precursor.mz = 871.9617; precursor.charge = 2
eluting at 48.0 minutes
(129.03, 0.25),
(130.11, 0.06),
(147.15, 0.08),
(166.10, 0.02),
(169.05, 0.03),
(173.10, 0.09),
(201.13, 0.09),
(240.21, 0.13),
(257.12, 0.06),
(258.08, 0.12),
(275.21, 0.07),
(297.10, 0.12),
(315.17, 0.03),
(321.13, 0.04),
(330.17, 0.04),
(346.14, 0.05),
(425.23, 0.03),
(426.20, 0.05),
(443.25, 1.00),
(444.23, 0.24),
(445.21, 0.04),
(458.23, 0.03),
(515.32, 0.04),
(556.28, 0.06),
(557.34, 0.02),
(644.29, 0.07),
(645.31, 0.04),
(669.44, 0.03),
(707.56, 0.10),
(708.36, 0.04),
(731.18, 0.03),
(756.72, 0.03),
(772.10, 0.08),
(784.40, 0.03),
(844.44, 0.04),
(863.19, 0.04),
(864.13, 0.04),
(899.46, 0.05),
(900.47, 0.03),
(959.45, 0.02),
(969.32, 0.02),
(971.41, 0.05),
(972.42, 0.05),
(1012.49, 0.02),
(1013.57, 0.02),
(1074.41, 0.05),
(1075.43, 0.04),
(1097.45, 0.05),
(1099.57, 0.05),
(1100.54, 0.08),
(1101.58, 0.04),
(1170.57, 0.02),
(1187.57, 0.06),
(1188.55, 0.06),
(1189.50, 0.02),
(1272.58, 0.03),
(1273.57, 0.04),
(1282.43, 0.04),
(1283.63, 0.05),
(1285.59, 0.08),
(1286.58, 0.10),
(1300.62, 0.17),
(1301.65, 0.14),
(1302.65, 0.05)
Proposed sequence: SLEKGESIDDLIPAQK
Estimated probability: 99%
Mods: none
Formula: C75H127N19O28
Mass error: -0.5 ppm
Share of listed intensity explained: 72%
Bonds covered: 14 of 15
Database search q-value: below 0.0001
Residues whose order the peaks leave open: S1-L2
Interpreted peaks:
147.15 y_1
275.21 y_2
346.14 y_3
443.25 y_4
556.28 y_5
669.44 y_6
784.40 y_7
899.46 y_8
1012.49 y_9
1099.57 y_10
1285.59 y_12
707.56 y_13++
772.10 y_14++
201.13 b_2
330.17 b_3
458.23 b_4
515.32 b_5
644.29 b_6
844.44 b_8
959.45 b_9
1074.41 b_10
1187.57 b_11
1300.62 b_12
129.03 y_1-H2O
257.12 y_2-H2O
258.08 y_2-NH3
425.23 y_4-H2O
426.20 y_4-NH3
1170.57 b_11-NH3
1283.63 b_12-NH3
173.10 a_2
444.23 y_4 13C
557.34 y_5 13C
645.31 b_6 13C
900.47 y_8 13C
1075.43 b_10 13C
1301.65 b_12 13C

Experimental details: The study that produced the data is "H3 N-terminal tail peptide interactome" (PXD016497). Sample species: Xenopus laevis. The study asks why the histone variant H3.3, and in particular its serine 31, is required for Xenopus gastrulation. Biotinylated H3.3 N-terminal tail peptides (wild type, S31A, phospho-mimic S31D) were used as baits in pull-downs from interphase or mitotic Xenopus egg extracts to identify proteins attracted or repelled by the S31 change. Conditions of this sample: material: egg extract; extract: biotinylated H3.3 N-terminal tail peptide pull-down, streptavidin beads. Digest: trypsin. These are HCD spectra acquired on Orbitrap Fusion. Fragments were measured at unit resolution, so match them within 0.5 m/z.